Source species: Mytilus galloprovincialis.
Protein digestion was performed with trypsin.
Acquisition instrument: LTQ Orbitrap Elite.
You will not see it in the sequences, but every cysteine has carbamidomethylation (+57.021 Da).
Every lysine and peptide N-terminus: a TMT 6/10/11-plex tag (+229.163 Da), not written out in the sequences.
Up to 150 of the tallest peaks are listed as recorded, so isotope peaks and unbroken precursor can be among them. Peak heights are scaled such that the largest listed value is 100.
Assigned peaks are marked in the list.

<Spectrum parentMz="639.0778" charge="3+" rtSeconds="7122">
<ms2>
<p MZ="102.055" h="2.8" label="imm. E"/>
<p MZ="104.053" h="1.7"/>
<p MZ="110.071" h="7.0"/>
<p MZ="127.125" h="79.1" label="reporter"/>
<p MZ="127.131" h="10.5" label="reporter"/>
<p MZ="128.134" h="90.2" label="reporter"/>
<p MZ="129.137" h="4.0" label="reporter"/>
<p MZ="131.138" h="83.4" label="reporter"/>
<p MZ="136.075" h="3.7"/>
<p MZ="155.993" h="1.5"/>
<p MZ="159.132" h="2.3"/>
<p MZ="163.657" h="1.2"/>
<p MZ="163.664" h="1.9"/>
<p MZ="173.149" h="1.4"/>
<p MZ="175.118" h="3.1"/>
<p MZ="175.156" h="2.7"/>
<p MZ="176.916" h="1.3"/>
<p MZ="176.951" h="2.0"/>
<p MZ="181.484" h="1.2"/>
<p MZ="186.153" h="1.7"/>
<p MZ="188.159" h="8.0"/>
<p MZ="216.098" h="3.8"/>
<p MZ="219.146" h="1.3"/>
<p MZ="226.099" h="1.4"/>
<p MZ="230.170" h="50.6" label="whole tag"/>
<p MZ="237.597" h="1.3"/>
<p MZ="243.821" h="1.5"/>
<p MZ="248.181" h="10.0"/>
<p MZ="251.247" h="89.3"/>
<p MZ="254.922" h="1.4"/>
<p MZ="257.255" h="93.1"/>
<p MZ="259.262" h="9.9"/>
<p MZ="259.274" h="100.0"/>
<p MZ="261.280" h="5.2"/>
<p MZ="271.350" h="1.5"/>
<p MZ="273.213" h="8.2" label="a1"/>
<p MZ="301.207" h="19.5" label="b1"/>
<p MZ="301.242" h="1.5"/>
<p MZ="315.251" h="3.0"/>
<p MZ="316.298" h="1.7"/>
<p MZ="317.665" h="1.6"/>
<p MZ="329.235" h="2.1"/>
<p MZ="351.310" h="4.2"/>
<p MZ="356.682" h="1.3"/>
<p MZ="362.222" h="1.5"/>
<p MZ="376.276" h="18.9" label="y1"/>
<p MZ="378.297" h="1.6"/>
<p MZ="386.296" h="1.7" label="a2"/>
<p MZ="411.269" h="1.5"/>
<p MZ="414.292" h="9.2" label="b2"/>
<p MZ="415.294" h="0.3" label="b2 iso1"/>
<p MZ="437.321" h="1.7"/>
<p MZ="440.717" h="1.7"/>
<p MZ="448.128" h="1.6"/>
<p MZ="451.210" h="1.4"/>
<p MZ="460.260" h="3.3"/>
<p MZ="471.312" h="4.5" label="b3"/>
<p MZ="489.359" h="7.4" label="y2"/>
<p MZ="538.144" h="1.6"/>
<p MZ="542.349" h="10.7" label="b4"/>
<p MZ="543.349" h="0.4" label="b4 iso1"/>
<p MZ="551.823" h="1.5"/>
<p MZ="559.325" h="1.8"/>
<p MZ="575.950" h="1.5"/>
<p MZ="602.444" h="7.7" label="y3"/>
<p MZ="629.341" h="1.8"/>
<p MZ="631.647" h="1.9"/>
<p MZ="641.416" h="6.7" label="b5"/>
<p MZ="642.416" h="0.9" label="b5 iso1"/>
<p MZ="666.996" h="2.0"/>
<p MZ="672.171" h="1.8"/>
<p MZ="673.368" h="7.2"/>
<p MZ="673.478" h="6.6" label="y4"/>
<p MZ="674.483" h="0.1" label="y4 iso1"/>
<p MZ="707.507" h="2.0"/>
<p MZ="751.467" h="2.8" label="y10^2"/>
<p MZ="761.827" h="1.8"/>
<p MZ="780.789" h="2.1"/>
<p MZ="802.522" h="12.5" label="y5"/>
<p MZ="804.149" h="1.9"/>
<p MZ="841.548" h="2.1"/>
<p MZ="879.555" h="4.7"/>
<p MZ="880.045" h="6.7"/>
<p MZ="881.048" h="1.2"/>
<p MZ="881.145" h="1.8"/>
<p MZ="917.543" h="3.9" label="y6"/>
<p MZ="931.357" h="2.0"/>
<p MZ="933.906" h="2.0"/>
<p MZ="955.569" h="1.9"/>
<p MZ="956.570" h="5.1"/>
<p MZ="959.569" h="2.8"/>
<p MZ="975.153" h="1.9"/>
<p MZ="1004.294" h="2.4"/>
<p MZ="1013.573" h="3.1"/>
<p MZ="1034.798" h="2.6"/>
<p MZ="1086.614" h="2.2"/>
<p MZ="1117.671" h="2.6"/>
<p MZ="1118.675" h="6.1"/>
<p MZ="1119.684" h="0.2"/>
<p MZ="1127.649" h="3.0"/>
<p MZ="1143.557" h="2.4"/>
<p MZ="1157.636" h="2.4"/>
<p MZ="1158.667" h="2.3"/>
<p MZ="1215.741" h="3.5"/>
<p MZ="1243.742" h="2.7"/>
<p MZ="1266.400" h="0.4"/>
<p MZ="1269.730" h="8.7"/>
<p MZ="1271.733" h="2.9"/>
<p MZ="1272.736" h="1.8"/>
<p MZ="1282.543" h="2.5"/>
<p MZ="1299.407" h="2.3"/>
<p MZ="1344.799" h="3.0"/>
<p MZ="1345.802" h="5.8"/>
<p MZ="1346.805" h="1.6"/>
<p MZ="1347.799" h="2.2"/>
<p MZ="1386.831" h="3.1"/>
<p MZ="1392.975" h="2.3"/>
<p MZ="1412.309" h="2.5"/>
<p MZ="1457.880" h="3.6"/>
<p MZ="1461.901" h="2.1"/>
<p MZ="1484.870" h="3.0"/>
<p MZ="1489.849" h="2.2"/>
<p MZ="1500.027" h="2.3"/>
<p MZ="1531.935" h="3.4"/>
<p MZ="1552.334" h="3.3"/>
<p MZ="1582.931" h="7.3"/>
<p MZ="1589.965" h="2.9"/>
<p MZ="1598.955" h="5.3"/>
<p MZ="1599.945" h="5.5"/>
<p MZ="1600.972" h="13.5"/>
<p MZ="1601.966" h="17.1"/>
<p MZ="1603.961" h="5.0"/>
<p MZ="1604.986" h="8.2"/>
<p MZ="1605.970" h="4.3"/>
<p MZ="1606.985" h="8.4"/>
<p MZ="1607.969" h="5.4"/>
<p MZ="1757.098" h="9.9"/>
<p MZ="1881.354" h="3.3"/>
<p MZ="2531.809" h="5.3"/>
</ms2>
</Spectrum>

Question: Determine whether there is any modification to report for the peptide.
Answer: No reportable modification.

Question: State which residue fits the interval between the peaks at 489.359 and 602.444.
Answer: The step is 113.085; leucine or isoleucine (L/I) has residue mass 113.084 and matches it.

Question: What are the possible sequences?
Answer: AIGAVKDEALIK - 99%

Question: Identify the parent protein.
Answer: Aminopeptidase (MGAL_10B019629, A0A8B6D196), residues 808 to 819.

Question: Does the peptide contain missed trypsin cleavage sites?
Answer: 1: after K6.

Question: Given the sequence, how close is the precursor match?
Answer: theoretical_mz=639.0780; error=-0.3 ppm.